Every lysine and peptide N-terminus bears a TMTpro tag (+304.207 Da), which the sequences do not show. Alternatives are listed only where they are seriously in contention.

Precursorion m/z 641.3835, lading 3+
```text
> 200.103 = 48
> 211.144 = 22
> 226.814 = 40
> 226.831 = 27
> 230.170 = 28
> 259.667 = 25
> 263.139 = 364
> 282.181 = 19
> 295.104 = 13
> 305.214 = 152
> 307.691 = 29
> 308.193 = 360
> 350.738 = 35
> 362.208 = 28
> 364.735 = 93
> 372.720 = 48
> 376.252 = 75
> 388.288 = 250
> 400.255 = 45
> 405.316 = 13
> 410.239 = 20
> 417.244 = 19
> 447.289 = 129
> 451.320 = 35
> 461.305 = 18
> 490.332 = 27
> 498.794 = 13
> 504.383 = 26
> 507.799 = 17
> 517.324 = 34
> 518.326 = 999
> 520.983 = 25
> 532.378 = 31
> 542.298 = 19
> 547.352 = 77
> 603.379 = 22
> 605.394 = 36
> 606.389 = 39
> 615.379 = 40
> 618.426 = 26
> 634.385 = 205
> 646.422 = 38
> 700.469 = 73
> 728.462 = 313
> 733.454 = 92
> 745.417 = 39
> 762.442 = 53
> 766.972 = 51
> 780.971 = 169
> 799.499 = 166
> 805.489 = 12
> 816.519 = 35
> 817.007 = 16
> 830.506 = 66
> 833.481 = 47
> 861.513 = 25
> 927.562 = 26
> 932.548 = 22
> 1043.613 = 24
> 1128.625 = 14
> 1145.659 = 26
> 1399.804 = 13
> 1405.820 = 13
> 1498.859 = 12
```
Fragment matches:
263.139 y2
362.208 y3
376.252 b1
447.289 b2
518.326 b3
615.379 b4
728.462 b5
799.499 b6
927.562 b7
1128.625 b9
780.971 b10^2+
830.506 b11^2+
490.332 a3
700.469 a5
200.103 int. AQ
211.144 int. PI
282.181 int. API
410.239 int. PIAQ
504.383 int. KV-CO
532.378 int. KV
547.352 int. NK
634.385 int. SNK
646.422 int. NKV
733.454 int. SNKV
762.442 int. QSNK
305.214 intact tag
Match: AAAPIAQSNKVPF (99%)
Monoisotopic mass: 1921.1282 Da
Mass error: +0.2 ppm
Explained intensity: 67%
Observed mass: 1921.129 Da
Termini: one end was not made by the enzyme
Order not shown by the fragments: S8-N9, P12-F13

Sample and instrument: Proteins were proteolysed with trypsin. Analysis was carried out on Orbitrap Fusion Lumos.